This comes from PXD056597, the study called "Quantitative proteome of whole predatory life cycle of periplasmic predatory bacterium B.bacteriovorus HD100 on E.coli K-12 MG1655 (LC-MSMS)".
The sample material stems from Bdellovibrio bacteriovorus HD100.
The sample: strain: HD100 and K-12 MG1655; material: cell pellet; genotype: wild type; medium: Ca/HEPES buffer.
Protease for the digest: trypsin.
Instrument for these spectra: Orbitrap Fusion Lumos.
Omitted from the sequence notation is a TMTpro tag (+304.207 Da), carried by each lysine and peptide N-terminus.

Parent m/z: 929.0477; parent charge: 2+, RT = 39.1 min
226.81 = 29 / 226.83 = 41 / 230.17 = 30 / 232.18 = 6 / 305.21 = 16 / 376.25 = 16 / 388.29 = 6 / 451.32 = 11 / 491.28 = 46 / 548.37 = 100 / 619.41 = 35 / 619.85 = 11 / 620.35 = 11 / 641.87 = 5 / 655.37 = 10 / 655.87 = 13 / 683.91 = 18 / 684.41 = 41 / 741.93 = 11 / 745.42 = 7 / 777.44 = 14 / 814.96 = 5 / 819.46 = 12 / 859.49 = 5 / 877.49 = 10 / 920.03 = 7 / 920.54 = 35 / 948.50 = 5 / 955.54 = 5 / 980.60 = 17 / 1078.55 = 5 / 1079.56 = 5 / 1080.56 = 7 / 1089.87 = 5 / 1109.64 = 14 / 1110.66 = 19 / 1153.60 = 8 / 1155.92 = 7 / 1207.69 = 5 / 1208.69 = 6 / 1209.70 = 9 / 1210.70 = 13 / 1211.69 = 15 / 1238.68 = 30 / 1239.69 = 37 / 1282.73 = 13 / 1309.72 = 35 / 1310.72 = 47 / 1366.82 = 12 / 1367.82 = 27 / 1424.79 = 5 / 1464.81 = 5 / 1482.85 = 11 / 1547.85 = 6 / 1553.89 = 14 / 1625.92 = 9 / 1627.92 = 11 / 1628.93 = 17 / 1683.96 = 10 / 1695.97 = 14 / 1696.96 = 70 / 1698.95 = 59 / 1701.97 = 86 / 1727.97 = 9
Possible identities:
1. ADGKEEAPK	very strong
Cleavages seen: 7 of 8
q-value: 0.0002
Protein match: Small ribosomal subunit protein uS2 (rpsB, Q6MGY6)
Residues: 248-256
Protein's organism: Bdellovibrio bacteriovorus
Stretches of unproven order: G3-K4
Fragment ions:
y(1) 451.32
y(2) 548.37
y(3) 619.41
y(5) 877.49
y(7) 1366.82
y(7)²⁺ 683.91
b(1) 376.25
b(2) 491.28
b(4) 980.60
b(5) 1109.64
b(6) 1238.68
b(6)²⁺ 619.85
b(7) 1309.72
b(7)²⁺ 655.37
y(5)-H2O 859.49
y(8)-NH3 1464.81
a(6) 1210.70
precursor-H2O²⁺ 920.03
cleaved tag 305.21
b(6)²⁺ isotope 620.35
b(7)²⁺ isotope 655.87
a(6) isotope 1211.69
b(6) isotope 1239.69
b(7) isotope 1310.72